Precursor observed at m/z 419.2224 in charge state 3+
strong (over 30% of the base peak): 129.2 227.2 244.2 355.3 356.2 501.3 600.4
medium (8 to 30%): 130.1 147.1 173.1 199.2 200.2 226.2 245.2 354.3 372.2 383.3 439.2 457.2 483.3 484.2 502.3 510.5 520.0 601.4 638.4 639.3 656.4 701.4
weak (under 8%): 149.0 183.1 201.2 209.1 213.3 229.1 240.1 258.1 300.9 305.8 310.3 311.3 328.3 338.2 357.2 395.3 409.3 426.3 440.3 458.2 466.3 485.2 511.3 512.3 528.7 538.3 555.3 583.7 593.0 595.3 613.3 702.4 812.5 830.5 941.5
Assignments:
y1 147.1
y2 244.2
y3 372.2
y4 501.3
y5 600.4
y5²⁺ 300.9
y6 701.4
y7 830.5
y10²⁺ 593.0
b4 426.3
b6 656.4
y1-H2O 129.2
y2-H2O 226.2
y2-NH3 227.2
y3-H2O 354.3
y3-NH3 355.3
y4-H2O 483.3
y7-H2O 812.5
y8-H2O 941.5
y9-H2O²⁺ 520.0
b2-NH3 183.1
b4-NH3 409.3
b5-NH3 538.3
b6-H2O 638.4
y4+i 502.3
y5+i 601.4
y6+i 702.4
Match: AKPEQ(deam)TVEQPK
Match confidence: 98%
Not ruled out: -
Modifications: deamidation on Q5 | Explained intensity: 66% | Bond coverage: 8 of 10 | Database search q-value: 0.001 | Protein's organism: Ruminiclostridium cellulolyticum | Order not shown by the fragments: K2-E4

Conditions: Recorded for this sample: organism: Ruminiclostridium cellulolyticum + Desulfovibrio vulgaris + Methanospirillum hungatei + Methanosaeta concilii; strain: H10 + Hildenborough + JF-1 + GP6; material: cells (quad-culture cell pellet); medium: modified VM medium with 10 g/L cellulose. The digestion used trypsin. Mass spectrometer: LTQ Orbitrap Elite. Fragmentation method: HCD. Fragment masses are of low resolution, good to about 0.5 m/z.